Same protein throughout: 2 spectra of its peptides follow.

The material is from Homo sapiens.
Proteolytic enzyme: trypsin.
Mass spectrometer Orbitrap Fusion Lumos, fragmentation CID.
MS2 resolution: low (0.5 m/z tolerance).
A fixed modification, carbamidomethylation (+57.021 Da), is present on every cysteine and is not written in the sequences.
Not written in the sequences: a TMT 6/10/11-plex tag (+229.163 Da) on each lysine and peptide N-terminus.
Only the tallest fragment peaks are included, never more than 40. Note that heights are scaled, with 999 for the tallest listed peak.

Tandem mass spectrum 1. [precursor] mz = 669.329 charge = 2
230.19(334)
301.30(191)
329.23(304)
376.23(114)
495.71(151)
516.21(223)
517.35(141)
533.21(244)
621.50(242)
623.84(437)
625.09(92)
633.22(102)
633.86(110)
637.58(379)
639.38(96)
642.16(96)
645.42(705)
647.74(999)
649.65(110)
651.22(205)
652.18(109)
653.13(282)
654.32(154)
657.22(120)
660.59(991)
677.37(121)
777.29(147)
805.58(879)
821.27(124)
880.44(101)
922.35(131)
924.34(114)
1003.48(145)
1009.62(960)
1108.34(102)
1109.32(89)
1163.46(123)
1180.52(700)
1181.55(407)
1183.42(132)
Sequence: VSTCQPTCR (very strong)
Labelled peaks: a1 (301.30); b1 (329.23); y4-NH3 (516.21); b3 (517.35); y4 (533.21); precursor-H2O 2+ (660.59); b4 (677.37); b5 (805.58); y6 (821.27); y7 (922.35); b7 (1003.48); y8 (1009.62); b8 (1163.46)

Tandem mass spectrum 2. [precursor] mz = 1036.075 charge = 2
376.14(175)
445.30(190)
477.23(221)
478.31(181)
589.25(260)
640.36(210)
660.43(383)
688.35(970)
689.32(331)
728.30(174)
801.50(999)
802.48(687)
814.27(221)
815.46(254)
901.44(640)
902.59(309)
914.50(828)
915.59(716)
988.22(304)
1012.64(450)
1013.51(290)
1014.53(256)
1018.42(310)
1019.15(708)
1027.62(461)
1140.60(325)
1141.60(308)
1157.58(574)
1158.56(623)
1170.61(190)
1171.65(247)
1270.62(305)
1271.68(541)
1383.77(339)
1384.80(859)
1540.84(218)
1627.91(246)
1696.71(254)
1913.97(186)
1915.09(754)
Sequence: SQSGVLIQQSSSYTK (very strong)
Labelled peaks: y1 (376.14); b2 (445.30); y2 (477.23); b4 (589.25); y3 (640.36); b5 (688.35); b5 iso1 (689.32); b6 (801.50); y13 2+ or y5 (814.27); y6 (901.44); y6 iso1 (902.59); b7 (914.50); y8 (1157.58); b9 (1170.61); y9 (1270.62); y10 (1383.77)

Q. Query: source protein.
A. Mucin-5AC (MUC5AC, P98088).